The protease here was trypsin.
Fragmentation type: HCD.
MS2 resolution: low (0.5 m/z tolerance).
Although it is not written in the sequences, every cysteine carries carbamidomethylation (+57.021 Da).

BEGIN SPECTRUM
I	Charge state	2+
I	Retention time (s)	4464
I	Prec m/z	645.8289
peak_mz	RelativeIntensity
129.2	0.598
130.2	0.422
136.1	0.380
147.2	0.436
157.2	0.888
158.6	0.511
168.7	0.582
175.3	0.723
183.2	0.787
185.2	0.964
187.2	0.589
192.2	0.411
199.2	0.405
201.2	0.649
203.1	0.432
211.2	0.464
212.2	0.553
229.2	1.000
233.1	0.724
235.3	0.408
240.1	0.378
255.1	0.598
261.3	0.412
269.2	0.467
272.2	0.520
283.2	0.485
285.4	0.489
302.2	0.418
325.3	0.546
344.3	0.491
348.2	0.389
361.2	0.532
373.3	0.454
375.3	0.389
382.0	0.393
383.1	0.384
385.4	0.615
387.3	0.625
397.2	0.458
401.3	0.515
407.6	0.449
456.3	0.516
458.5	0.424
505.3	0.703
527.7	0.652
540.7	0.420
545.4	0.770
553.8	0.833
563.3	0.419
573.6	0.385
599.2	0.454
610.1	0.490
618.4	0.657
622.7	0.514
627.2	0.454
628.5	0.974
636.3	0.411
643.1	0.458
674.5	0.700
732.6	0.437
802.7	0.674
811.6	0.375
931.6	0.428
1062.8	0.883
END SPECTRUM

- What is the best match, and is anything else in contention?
  1. EVMEQFAALPR, probability 99%

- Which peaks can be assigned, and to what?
    175.3 y1
  272.2 y2
  385.4 y3
  456.3 y4
  527.7 y5
  674.5 y6
  802.7 y7
  931.6 y8
  1062.8 y9
  229.2 b2
  157.2 y1-H2O
  201.2 a2

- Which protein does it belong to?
  Twitching motility protein (DR_1163, Q9RV67), residues 114 to 124.